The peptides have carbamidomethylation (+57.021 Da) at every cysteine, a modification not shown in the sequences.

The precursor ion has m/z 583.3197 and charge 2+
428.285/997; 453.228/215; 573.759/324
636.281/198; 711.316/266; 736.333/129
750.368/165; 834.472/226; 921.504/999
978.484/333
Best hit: MISGSYVPALK (prob. 90%)
Elemental formula: C53H88N12O15S; Calculated monoisotopic mass: 1164.6213 Da; Backbone bonds with an ion: 3 of 10; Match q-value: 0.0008; Order not fixed by the main ion series: M1-I2, G4-V7, P8-K11
Labelled peaks:
428.285/997 y4; 453.228/215 ?; 573.759/324 ?
636.281/198 ?; 711.316/266 ?; 736.333/129 ?
750.368/165 ?; 834.472/226 y8; 921.504/999 y9
978.484/333 ?

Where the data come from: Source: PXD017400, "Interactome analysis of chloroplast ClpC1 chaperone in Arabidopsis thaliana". The analysed material came from Arabidopsis thaliana. Conditions of this sample: material: rosette leaf, StrepTactin affinity eluate. Protease used: trypsin. The spectra were recorded on Q Exactive.